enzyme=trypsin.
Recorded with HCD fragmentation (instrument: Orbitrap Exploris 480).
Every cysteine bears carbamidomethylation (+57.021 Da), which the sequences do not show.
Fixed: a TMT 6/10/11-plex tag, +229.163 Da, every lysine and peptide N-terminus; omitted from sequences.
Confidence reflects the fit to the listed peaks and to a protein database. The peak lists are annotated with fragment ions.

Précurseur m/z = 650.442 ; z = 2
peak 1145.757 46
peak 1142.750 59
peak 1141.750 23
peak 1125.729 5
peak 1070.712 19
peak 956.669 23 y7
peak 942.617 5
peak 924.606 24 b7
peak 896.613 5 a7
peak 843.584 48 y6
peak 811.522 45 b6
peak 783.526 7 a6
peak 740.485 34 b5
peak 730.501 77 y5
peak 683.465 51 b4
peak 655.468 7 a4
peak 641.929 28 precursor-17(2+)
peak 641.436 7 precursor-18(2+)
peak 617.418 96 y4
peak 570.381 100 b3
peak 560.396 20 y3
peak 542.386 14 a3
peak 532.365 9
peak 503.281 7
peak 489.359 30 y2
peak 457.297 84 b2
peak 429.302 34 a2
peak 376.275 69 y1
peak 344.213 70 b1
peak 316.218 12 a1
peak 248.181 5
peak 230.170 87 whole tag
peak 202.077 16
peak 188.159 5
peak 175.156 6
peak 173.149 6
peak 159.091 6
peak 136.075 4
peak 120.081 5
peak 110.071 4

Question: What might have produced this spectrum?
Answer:
1) NLLLGAIK, very strong, 99%

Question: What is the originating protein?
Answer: Beta sliding clamp (dnaN, A0A1Z3W2L5, Chryseobacterium indologenes), residues 265 to 272; it is shared, with other genes numbering 2.

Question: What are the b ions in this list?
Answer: b1, b2, b3, b4, b5, b6 and b7.